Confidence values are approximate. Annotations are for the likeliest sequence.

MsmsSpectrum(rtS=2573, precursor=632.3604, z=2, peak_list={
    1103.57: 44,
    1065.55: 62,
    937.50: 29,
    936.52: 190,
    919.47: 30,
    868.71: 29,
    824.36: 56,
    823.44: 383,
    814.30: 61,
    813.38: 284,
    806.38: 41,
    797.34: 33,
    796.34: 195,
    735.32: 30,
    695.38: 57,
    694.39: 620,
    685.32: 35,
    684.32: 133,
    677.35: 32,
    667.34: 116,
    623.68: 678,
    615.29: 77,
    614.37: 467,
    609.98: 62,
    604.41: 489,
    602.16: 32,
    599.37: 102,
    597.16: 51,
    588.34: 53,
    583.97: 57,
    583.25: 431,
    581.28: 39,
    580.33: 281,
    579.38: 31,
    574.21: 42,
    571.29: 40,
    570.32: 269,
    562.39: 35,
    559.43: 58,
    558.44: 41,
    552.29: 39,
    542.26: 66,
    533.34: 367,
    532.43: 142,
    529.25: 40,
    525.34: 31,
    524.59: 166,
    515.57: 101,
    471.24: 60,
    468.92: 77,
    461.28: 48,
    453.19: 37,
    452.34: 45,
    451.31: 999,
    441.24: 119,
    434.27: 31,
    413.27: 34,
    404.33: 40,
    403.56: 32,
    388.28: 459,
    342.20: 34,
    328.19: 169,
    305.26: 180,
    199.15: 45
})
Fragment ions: 451.31: y1 +K(tmtpro), 580.33: y2 +E, 694.39: y3 +N, 823.44: y4 +E, 936.52: y5 +L, 468.92: y5^2, 1065.55: y6 +E, 533.34: y6^2, 583.25: y7^2 +V, 199.15: b2 +VV, 328.19: b3 +E, 441.24: b4 +L, 570.32: b5 +E, 684.32: b6 +N, 813.38: b7 +E, 434.27: y1-NH3, 562.39: y2-H2O, 677.35: y3-NH3, 806.38: y4-NH3, 919.47: y5-NH3, 552.29: b5-H2O, 667.34: b6-NH3, 796.34: b7-NH3, 413.27: a4, 542.26: a5, 623.68: parent-H2O^2, 452.34: y1 iso1, 571.29: b5 iso1, 581.28: y2 iso1, 685.32: b6 iso1, 695.38: y3 iso1, 797.34: b7-NH3 iso1, 814.30: b7 iso1, 824.36: y4 iso1, 937.50: y5 iso1
Leading candidate: VVELENEK(tmtpro) - 99%
PTMs: a TMTpro tag on K8 | Chemical formula: C49[13C]7H95N11[15N]2O19 | Calculated monoisotopic mass: 1262.7043 Da | Precursor mass error: +1.6 ppm | Share of listed intensity explained: 67% | Backbone bonds with an ion: 7 of 7 | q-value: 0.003 | Protein match: Golgin subfamily B member 1 (GOLGB1, Q14789) | Organism: Homo sapiens | Stretches of unproven order: none

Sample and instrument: Organism of origin: Homo sapiens. Enzyme used for proteolysis: trypsin. Run on Orbitrap Fusion Lumos, fragmented with CID. Low-resolution MS/MS; allow 0.5 m/z on fragment masses.